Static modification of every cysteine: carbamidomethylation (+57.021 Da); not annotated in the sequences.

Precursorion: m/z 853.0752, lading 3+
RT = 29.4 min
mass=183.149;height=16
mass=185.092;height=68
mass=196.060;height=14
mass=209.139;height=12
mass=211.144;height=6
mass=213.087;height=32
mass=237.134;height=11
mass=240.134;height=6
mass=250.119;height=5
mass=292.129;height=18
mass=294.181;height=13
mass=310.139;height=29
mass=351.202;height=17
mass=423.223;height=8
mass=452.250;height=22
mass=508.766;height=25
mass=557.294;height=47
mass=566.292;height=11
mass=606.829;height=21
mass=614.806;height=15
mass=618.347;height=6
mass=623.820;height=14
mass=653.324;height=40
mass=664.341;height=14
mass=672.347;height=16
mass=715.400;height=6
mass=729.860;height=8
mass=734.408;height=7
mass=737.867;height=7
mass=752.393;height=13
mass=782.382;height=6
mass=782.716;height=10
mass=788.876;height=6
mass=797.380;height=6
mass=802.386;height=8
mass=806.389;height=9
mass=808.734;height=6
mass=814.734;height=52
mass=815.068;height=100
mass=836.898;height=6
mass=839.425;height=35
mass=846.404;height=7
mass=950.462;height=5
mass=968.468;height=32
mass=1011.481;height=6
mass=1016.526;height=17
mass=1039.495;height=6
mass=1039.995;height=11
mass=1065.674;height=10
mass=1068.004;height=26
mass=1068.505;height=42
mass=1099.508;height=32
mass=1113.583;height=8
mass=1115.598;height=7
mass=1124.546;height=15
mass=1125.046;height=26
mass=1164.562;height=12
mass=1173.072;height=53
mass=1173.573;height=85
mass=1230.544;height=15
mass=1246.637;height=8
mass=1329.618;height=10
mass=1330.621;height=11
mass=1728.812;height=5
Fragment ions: int(PL-CO) (183.149), a(2) (185.092), int(PL) (211.144), b(2) (213.087), b(3)-H2O (292.129), y(2) (294.181), b(3) (310.139), y(3) (351.202), b(4) (423.223), y(4) (452.250), b(11)++ (557.294), y(5) (566.292), b(12)++ (614.806), int(PLGGHR) (618.347), y(6) (653.324), b(13)++ (664.341), b(14)++ (729.860), y(7) (752.393), y(22)+++ (782.382), y(22)+++ M+1 (782.716), y(23)+++ (814.734), y(23)+++ M+1 (815.068), y(8) (839.425), y(9)-H2O (950.462), y(9) (968.468), y(19)++ (1039.495), y(19)++ M+1 (1039.995), y(20)++ (1068.004), y(20)++ M+1 (1068.505), y(10) (1099.508), b(11) (1113.583), y(21)++ (1124.546), y(21)++ M+1 (1125.046), y(22)-NH3++ (1164.562), y(22)++ (1173.072), y(22)++ M+1 (1173.573), y(11) (1230.544), y(12) (1329.618), y(12) M+1 (1330.621)
Peptide: DPPLGGHRPSVDVMMESVSNTGFK, probability 99%
Mods: none
Molecular formula: C109H173N31O36S2
Theoretical neutral mass: 2556.2101 Da
Precursor mass error: -2.5 ppm
Share of listed intensity explained: 80%
Backbone bonds with an ion: 17 of 23
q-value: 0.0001
Protein match: Protein-glutamate methylesterase/protein-glutamine glutaminase (cheB, A3DCP8)
Organism: Acetivibrio thermocellus
Observed mass: 2556.204 Da

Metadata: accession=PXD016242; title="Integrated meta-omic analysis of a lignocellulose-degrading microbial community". The sample: organism: SEM1b microbial consortium (Ruminiclostridium thermocellum, Coprothermobacter proteolyticus, Methanothermobacter thermautotrophicus and others); material: cells from culture; medium: spruce cellulose medium; time: 13 h. Peptides were produced with trypsin as the protease. Run on Q Exactive, fragmented with HCD.